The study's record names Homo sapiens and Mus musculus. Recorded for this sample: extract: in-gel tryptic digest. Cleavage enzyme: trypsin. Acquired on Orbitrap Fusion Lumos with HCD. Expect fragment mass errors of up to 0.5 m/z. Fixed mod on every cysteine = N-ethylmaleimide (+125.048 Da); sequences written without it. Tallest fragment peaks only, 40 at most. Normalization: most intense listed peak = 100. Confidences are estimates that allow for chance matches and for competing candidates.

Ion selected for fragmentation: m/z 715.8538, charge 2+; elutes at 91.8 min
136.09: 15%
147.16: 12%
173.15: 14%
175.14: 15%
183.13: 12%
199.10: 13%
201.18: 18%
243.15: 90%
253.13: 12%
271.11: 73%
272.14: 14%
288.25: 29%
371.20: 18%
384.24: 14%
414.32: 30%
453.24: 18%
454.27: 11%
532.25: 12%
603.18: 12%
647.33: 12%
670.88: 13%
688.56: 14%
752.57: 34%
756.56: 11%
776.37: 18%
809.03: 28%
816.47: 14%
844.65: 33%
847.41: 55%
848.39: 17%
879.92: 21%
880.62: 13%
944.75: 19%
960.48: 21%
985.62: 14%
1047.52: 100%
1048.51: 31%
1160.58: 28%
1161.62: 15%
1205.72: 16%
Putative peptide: (ac)-DIISIAEDEDLR, leaning
Measured neutral mass: 1429.693 Da
Peak labels: 175.14 (y1), 288.25 (y2), 532.25 (y4), 647.33 (y5), 776.37 (y6), 847.41 (y7), 960.48 (y8), 1047.52 (y9), 1160.58 (y10), 271.11 (b2), 384.24 (b3), 253.13 (b2-H2O), 453.24 (b4-H2O), 243.15 (a2), 848.39 (y7 13C), 1048.51 (y9 13C), 1161.62 (y10 13C)